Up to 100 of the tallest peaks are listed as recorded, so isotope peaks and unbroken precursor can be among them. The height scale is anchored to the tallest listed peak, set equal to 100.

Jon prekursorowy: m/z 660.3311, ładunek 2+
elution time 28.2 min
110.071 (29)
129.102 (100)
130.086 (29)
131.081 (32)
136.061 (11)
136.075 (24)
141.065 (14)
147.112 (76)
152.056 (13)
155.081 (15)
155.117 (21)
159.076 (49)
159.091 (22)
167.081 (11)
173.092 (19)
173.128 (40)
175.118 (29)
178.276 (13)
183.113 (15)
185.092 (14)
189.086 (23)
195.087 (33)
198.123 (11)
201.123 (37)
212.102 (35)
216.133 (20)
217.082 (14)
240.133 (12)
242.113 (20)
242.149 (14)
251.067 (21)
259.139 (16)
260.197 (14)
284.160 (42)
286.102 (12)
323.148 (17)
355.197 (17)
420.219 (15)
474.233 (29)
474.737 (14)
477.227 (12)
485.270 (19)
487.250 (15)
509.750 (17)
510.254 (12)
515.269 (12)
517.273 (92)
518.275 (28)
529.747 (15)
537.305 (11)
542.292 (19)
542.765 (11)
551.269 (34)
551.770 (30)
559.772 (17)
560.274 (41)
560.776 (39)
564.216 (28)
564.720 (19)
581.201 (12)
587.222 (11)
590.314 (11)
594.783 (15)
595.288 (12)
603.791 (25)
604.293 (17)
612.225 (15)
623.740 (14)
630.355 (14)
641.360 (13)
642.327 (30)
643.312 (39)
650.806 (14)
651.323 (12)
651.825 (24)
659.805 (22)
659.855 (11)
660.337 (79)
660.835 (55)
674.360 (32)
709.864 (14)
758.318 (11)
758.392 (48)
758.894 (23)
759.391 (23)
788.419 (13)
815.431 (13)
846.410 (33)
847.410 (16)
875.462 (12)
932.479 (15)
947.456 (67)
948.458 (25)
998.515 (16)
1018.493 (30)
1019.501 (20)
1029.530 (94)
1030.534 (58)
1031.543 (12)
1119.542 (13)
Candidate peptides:
- LSTATGDHNYIK (0.99)
Modifications: none
Error: -3.1 ppm
Bond coverage: 9 of 11
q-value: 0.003
Measured neutral mass: 1318.648 Da
Stretches of unproven order: G6-D7, N9-Y10
Peak identities: 147.112 y1 +K, 260.197 y2 +I, 537.305 y4 +NY, 674.360 y5 +H, 846.410 y7 +GD, 947.456 y8 +T, 474.233 y8^2, 1018.493 y9 +A, 509.750 y9^2, 1119.542 y10 +T, 560.274 y10^2, 603.791 y11^2 +S, 201.123 b2 +LS, 129.102 y1-18, 130.086 y1-17, 551.269 y10-18^2, 594.783 y11-18^2, 183.113 b2-18, 284.160 b3-18, 355.197 b4-18, 173.128 a2, 651.323 precursor-18^2, 651.825 precursor-17^2, 660.337 precursor^2, 110.071 imm(H), 136.075 imm(Y), 474.737 y8^2+i, 510.254 y9^2+i, 551.770 y10-18^2+i, 560.776 y10^2+i, 595.288 y11-18^2+i, 604.293 y11^2+i, 660.835 precursor^2+i, 847.410 y7+i, 948.458 y8+i, 1019.501 y9+i

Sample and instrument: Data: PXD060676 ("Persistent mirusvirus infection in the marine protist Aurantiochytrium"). Conditions of this sample: organism: Aurantiochytrium limacinum; strain: ATCC MYA-1381. Protein cleavage by trypsin. The instrument in this experiment was Orbitrap Fusion Lumos; ions were fragmented by HCD.